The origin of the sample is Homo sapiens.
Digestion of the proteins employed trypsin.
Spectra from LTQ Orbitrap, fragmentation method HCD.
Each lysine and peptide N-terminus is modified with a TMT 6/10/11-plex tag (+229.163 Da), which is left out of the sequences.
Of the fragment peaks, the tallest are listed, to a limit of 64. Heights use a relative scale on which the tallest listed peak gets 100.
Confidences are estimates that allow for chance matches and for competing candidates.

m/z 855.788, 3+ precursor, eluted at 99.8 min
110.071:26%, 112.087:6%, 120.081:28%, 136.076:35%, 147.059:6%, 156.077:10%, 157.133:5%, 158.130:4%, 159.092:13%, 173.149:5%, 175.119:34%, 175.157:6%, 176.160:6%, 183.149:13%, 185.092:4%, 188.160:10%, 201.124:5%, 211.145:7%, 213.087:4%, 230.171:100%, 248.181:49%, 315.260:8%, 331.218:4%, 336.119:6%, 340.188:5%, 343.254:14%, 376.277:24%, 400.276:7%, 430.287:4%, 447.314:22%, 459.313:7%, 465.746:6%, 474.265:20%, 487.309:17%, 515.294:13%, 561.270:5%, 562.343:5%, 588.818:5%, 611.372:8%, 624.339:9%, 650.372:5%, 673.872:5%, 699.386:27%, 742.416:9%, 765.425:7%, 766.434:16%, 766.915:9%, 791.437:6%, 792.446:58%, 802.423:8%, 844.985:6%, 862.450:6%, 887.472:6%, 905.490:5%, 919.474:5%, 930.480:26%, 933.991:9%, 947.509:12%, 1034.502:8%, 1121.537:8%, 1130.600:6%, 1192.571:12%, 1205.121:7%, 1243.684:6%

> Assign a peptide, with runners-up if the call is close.
LGSPDYGN[Deamidated]SALLSLPGYRPTTR (0.99)

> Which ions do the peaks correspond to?
230.171,tag ion
136.076,imm(Y)
175.119,y1
699.386,b5
930.480,y8-NH3
474.265,y4
487.309,b3
766.434,y14++
343.254,b1
1192.571,b10
947.509,y8
933.991,y17++
1034.502,b8
315.260,a1
1121.537,b9
400.276,b2
459.313,a3
112.087,imm(R-NH3)
1130.600,y10-NH3
336.119,int(DYG)
862.450,b6
1243.684,y11-NH3
465.746,y8-NH3++
919.474,b7